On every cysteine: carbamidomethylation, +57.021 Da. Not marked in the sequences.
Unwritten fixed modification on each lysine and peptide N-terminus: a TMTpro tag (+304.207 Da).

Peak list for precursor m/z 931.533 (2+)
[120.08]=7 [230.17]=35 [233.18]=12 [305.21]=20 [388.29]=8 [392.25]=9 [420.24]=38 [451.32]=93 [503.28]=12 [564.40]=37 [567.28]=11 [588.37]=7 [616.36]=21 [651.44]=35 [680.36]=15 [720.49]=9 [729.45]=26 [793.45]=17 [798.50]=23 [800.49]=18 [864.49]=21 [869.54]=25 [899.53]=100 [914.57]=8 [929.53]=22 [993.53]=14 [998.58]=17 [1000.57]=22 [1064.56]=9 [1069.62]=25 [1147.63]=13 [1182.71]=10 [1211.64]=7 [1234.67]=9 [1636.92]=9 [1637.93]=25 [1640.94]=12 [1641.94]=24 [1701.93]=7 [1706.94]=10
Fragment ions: y1 = 451.32, y2 = 564.40, y3 = 651.44, y4 = 798.50, y5 = 869.54, y6 = 998.58, y7 = 1069.62, y8 = 1182.71, b1 = 420.24, b2 = 567.28, b3 = 680.36, b4 = 793.45, b5 = 864.49, b6 = 993.53, b7 = 1064.56, b8 = 1211.64, b2-64 = 503.28, b3-64 = 616.36, b4-64 = 729.45, b5-64 = 800.49, b6-64 = 929.53, b7-64 = 1000.57, b8-64 = 1147.63, b9-64 = 1234.67, a1 = 392.25, p-64(2+) = 899.53, F immonium = 120.08, cleaved tag = 305.21
Ranked matches:
* DM(+15.99)LLAEAFSLK (confidence 99%)
PTMs: oxidation on M2; Formula: C72[13C]14H142N14[15N]4O24S; Calculated monoisotopic mass: 1861.0516 Da; Matched intensity: 80%; Cleavages seen: 10 of 10; Order not shown by the fragments: none

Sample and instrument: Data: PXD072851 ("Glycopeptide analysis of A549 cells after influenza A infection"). Sample details: organism: Homo sapiens; influenza A virus; strain: A549; material: cells; fraction: F13. Digestion enzyme: trypsin. Ion dissociation was performed by HCD.